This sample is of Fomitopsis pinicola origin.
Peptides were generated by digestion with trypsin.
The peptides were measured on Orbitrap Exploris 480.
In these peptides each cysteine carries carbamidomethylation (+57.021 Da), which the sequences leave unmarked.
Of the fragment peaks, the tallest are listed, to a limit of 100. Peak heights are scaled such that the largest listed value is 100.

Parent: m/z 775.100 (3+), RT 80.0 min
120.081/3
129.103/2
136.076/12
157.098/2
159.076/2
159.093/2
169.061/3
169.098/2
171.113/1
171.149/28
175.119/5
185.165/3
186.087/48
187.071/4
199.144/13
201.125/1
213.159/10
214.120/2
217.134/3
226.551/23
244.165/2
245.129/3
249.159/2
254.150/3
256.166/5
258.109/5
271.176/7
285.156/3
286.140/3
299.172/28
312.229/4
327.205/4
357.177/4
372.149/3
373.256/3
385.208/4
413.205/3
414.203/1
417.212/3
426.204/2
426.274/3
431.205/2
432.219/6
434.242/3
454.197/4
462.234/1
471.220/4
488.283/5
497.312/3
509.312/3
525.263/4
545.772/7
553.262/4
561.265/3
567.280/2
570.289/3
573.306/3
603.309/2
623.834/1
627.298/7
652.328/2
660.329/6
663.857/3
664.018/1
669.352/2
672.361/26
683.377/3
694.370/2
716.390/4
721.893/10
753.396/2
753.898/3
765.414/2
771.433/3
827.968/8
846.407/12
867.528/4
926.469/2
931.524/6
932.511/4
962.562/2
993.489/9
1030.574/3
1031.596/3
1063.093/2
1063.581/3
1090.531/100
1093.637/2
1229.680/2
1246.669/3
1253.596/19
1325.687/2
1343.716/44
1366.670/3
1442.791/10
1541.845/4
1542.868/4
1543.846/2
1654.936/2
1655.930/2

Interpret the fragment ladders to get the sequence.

Precursor record: m/z 775.100 | charge 3+ | neutral mass 2322.278 Da.

Start at 19.018 (water plus a proton) and follow the y series from the C-terminus:
y1 175.119: +156.101 = R
y3 373.256: +198.137 = a mass that would fit V + V
y4 488.283: +115.027 = D
y5 603.309: +115.026 = D
y6 716.390: +113.081 = L/I
y8 931.524: +215.134 = possibly K + S (order not shown)
y9 1030.574: +99.050 = V
y 1343.716: +313.142 = an open gap
y 1442.791: +99.075 = V
y 1541.845: +99.054 = V
y 1654.936: +113.091 = L/I
From: last y ion; to: whole peptide (MH+); difference: 668.35 = an open gap

b fragments, read from the N-terminus, starting with one proton (1.007):
b2 199.144: +198.137 = a mass that would fit V + V
b3 256.166: +57.022 = G
b4 385.208: +129.042 = E
b6 570.289: +185.081 = possibly A + N, or G + Q (order not shown)
b7 669.352: +99.063 = V

From these steps alone: [198.137]GE[185.081]VLVV[313.142]V[215.134]LDD[198.137]R. Mass does not tell L from I, so L stands for either.

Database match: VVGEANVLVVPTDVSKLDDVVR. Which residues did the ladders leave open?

198.137 = VV (calculated 198.137)
185.081 = AN (calculated 185.080)
313.142 = PTD (calculated 313.127)
215.134 = SK (calculated 215.127)
198.137 = VV (calculated 198.137)
Peptide mass: 2322.279 Da (calculated).

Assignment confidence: 0.99
Fragment annotation: 175.12 -> y1 | 373.26 -> y3 | 488.28 -> y4 | 603.31 -> y5 | 716.39 -> y6 | 931.52 -> y8 | 1030.57 -> y9 | 573.31 -> y10^2 | 1246.67 -> y11 | 623.83 -> y11^2 | 1343.72 -> y12 | 672.36 -> y12^2 | 1442.79 -> y13 | 721.89 -> y13^2 | 1541.85 -> y14 | 771.43 -> y14^2 | 1654.94 -> y15 | 827.97 -> y15^2 | 1063.09 -> y20^2 | 199.14 -> b2 | 256.17 -> b3 | 385.21 -> b4 | 570.29 -> b6 | 669.35 -> b7 | 1325.69 -> y12-18 | 663.86 -> y12-17^2 | 553.26 -> b6-17 | 652.33 -> b7-17 | 765.41 -> b8-17 | 962.56 -> b10-18 | 171.15 -> a2 | 258.11 -> internal GEA | 285.16 -> internal ANV | 286.14 -> internal VGE | 312.23 -> internal VLV | 327.21 -> internal NVL | 357.18 -> internal VGEA | 372.15 -> internal GEAN | 413.21 -> internal VPTD | 426.27 -> internal NVLV | 1655.93 -> y15 13C